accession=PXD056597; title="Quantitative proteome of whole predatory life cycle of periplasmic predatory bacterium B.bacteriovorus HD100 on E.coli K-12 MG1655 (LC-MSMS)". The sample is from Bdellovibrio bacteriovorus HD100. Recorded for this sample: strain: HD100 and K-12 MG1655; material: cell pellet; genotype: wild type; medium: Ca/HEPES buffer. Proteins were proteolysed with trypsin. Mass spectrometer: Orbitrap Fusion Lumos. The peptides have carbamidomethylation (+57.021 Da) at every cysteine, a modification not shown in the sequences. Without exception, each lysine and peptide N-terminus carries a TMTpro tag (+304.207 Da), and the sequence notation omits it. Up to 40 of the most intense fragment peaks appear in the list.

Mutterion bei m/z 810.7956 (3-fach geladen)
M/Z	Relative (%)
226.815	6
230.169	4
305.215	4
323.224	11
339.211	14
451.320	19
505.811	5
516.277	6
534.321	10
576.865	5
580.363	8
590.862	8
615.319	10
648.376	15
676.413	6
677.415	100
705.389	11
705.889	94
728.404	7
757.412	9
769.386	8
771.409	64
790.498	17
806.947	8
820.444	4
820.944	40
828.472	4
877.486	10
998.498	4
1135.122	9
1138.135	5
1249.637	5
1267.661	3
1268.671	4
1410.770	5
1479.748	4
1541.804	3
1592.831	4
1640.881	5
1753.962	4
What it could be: {"IEEAAM[+15.9949]LAGKDPEK": 0.60}
Neutral mass: 2429.365 Da
Matched peaks:
y1 451.32
y2 580.36
y3 677.42
y3 2+ 339.21
b11 1753.96
b11 2+ 877.49
whole tag 305.22